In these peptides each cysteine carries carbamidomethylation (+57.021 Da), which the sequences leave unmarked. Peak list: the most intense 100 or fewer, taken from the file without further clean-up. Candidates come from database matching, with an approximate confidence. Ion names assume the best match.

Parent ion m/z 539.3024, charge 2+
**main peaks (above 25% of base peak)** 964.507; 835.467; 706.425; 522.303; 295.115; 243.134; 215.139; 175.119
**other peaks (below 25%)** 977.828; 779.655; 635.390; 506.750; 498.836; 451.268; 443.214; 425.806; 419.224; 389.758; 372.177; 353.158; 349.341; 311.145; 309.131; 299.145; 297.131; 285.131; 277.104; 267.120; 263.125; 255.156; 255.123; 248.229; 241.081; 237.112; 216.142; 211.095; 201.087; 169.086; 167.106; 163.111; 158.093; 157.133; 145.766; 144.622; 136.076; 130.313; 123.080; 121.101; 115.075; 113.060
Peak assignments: 175.119 y1 +R | 451.268 y3 +YL | 522.303 y4 +A | 635.390 y5 +I | 706.425 y6 +A | 835.467 y7 +E | 964.507 y8 +E | 243.134 b2 +IE | 372.177 b3 +E | 443.214 b4 +A | 158.093 y1-NH3 | 215.139 a2 | 201.087 int EA | 136.076 imm Y | 216.142 a2 M+1
Potential peptides: {"IEEAIAYLR": 0.99}
Molecular formula: C49H80N12O15; Error: +3.4 ppm; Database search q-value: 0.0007; Neutral mass: 1076.590 Da

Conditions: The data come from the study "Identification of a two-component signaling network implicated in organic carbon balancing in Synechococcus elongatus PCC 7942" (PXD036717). Biological source: Synechococcus elongatus PCC 7942 = FACHB-805. Experimental condition: strain: PCC 7942; material: cells; genotype: sucrose export strain (CscB-SPS); extract: streptavidin-enriched biotinylated proteins; comparison: ManS-APEX2 bait versus parent strain without fusion. The digest was prepared with trypsin. The measurements were made on Q Exactive. Processing: isotope clusters collapsed and converted to charge 1; other peaks left as measured.